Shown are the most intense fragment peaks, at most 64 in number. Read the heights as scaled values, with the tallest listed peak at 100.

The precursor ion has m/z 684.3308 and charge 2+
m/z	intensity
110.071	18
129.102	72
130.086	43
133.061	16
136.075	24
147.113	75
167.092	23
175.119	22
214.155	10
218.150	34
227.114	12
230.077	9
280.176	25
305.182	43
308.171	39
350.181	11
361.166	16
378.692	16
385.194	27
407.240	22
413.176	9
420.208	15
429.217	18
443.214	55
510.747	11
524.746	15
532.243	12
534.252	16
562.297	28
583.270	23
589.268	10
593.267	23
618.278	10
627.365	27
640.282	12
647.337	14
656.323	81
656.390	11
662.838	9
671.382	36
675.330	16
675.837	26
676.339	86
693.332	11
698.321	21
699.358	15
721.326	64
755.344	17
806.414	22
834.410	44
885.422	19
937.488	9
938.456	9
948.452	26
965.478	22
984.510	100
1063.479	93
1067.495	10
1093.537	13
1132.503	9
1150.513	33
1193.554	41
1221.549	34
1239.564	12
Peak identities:
147.113: y1 +K
218.150: y2 +A
305.182: y3 +S
420.208: y4 +D
534.252: y5 +N
647.337: y6 +L
938.456: y8 +YQ
1067.495: y9 +E
593.267: b4
721.326: b5 +Q
361.166: b5++
834.410: b6 +L
948.452: b7 +N
1063.479: b8 +D
532.243: b8++
1150.513: b9 +S
1221.549: b10 +A
129.102: y1-H2O
130.086: y1-NH3
413.176: b3-NH3
1132.503: b9-H2O
693.332: a5
806.414: a6
1193.554: a10
675.330: p-H2O++
136.075: immonium Y
675.837: p-H2O++ M+1
Likeliest peptide: (+57.02)-SREYQLNDSAK (confidence 45%) / SRE(+57.02)YQLNDSAK (confidence 15%)
The site of the modification is ambiguous.
Neutral mass: 1366.647 Da

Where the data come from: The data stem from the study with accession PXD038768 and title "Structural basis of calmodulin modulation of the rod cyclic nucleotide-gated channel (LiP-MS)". Taxon: Bos taurus. Experimental condition: material: rod outer segment membranes. The digestion used trypsin. Data were collected with HCD fragmentation on Orbitrap Exploris 480.